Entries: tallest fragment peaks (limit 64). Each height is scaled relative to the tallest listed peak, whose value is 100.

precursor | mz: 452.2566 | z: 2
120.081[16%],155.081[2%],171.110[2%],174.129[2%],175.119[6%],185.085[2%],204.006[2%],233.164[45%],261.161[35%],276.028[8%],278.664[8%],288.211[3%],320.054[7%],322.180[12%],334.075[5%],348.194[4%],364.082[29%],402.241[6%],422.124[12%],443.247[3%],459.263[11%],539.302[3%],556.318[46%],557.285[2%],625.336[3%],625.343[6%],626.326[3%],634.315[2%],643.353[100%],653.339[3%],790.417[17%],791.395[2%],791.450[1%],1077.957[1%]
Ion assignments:
- y1 +R, 175.119
- y3 +NL, 402.241
- y4 +G, 459.263
- y5 +P, 556.318
- y5²⁺, 278.664
- y6 +S, 643.353
- y6²⁺, 322.180
- y7 +F, 790.417
- b2 +LF, 261.161
- b3 +S, 348.194
- y5-NH3, 539.302
- y6-H2O, 625.343
- y6-NH3, 626.326
- a2, 233.164
- prec-H2O²⁺, 443.247
- PG internal, 155.081
- immonium F, 120.081
Match: LFSPGNLR
Reliability: highly likely, 95%
Close rivals: none
PTMs: none
Elemental formula: C41H66N12O11
Monoisotopic mass: 902.4974 Da
Precursor error: +1.4 ppm
Cleavages seen: 6 of 7
Precursor neutral mass: 902.499 Da

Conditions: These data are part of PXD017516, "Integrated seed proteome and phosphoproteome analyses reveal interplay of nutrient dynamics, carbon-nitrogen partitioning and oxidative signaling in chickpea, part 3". Species: Cicer arietinum. Phosphoproteome study of chickpea seeds across three sequential developmental phases (nutrient synthesis, accumulation and utilization), spanning the photoheterotrophic developing seed to mature and germinating seeds. TiO2-enriched phosphopeptides from each phase were analysed in triplicate. Peptides were produced with trypsin as the protease. MS used: TripleTOF 6600.